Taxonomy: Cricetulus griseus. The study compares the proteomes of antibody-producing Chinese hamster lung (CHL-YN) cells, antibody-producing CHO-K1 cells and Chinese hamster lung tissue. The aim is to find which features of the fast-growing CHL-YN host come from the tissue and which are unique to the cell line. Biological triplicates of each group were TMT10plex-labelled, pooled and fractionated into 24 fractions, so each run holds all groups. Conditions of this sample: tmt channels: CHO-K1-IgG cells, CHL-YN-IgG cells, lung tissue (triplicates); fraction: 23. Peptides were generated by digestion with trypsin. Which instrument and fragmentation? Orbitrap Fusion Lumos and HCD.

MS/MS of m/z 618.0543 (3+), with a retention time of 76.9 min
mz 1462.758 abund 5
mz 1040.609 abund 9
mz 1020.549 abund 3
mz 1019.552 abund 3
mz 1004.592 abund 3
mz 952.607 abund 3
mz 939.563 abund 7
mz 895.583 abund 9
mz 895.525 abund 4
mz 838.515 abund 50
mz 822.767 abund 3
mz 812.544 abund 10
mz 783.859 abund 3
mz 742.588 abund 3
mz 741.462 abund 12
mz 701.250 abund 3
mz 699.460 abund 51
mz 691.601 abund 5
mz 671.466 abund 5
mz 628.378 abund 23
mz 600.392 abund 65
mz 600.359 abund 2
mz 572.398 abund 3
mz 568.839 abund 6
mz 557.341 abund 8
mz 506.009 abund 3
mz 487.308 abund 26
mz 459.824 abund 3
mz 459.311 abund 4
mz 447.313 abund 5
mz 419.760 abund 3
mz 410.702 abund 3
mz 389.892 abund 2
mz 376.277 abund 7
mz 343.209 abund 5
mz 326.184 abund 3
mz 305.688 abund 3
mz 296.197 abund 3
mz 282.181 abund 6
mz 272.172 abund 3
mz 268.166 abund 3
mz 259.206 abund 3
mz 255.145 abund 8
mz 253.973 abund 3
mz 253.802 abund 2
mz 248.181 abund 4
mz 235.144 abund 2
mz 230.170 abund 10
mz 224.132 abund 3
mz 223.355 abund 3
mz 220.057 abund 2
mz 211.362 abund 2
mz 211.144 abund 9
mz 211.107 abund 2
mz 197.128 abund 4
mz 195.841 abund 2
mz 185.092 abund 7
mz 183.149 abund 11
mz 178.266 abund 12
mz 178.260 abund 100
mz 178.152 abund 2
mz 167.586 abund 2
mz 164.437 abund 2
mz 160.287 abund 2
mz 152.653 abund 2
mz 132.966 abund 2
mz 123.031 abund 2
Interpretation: [+229.1629]-SGLLVLTTPLATLAPR, 99%
Elemental formula: C82[13C]4H151N20[15N]O23; Precursor error: +0.8 ppm; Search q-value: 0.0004; Neutral mass: 1851.141 Da; Residues whose order the peaks leave open: S1-L3, T12-L13, P15-R16
Peak annotations: b4+ = 600.392; b5+ = 699.460; y8+ = 838.515; b3+ = 487.308; y6+ = 628.378; y7+ = 741.462; int. PL-CO = 183.149; intact tag = 230.170; b6+ = 812.544; y10+ = 1040.609; b7-H2O+ = 895.583; int. PL = 211.144; y2-NH3+ = 255.145; y5+ = 557.341; y9+ = 939.563; int. PLA = 282.181; y11-NH3++ = 568.839; a5+ = 671.466; y3+ = 343.209; a3+ = 459.311; y8++ = 419.760; a4+ = 572.398; y2+ = 272.172; y3-NH3+ = 326.184; y6-H2O++ = 305.688